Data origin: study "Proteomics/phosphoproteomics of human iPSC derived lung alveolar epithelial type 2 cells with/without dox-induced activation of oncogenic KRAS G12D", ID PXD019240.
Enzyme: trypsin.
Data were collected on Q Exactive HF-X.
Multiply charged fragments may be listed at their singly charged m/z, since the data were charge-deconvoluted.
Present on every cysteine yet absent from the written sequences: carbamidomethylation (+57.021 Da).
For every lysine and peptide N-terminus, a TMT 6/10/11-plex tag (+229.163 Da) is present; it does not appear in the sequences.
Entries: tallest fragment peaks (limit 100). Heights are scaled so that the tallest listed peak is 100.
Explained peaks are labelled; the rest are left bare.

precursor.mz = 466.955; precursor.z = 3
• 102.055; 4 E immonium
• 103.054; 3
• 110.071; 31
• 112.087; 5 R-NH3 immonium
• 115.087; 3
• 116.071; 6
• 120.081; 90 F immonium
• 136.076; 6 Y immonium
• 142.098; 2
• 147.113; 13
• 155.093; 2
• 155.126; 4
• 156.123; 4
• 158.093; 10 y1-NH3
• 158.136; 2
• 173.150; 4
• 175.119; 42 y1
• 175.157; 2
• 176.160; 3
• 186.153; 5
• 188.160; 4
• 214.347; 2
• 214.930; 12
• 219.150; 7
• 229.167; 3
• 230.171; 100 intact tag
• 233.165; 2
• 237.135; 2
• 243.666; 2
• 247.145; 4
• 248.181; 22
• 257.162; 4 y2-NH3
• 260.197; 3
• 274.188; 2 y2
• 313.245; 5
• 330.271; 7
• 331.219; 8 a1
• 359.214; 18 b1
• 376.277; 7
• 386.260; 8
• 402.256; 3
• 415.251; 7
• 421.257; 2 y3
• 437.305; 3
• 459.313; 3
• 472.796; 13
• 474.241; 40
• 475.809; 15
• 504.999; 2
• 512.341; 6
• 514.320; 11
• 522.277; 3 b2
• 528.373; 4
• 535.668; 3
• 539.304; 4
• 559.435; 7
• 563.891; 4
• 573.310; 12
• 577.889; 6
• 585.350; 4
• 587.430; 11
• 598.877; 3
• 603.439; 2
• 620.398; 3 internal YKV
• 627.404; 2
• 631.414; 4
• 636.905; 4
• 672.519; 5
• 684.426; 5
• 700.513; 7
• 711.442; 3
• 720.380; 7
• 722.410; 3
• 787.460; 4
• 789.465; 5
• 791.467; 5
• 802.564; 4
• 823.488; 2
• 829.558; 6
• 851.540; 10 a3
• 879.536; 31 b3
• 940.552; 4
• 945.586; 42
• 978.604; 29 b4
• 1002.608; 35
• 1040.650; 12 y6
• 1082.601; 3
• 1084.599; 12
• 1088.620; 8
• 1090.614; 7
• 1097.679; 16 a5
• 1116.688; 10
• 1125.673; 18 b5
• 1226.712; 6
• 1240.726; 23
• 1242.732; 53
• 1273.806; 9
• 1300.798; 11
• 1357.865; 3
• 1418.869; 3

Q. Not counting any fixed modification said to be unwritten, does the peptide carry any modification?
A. No modification to report.

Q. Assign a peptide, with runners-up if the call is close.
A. {"EYKVFVR": "99%"}

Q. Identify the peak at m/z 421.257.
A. Assignment for m/z 421.257: y3, i.e. the last 3 residues (FVR), charge 1+.

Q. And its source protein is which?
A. Pescadillo homolog (PES1, O00541), residues 84 to 90.